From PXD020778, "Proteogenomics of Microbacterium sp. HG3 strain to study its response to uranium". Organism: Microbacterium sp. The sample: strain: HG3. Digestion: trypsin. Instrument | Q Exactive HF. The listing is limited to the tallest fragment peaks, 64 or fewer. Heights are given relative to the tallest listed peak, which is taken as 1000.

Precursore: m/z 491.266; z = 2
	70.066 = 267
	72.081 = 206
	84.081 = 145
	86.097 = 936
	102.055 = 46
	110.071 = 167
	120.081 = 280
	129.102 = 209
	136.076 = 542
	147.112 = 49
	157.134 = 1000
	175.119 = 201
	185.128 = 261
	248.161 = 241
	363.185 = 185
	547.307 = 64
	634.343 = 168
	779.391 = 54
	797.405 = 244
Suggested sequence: AIYSAIDTK 99%
PTMs: none
Chemical formula: C44H72N10O15
Theoretical neutral mass: 980.5179 Da
Cleavages seen: 6 of 8
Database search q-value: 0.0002
Neutral mass: 980.517 Da
Order taken from the database: A1-I2, A5-I6
Peak annotations:
| m/z | ion |
|---|---|
| 157.134 | a2 |
| 86.097 | L/I immonium |
| 136.076 | Y immonium |
| 185.128 | b2 |
| 797.405 | y7 |
| 248.161 | y2 |
| 129.102 | y1-H2O |
| 363.185 | y3 |
| 634.343 | y6 |
| 84.081 | K-NH3 immonium |
| 547.307 | y5 |
| 779.391 | y7-H2O |
| 147.112 | y1 |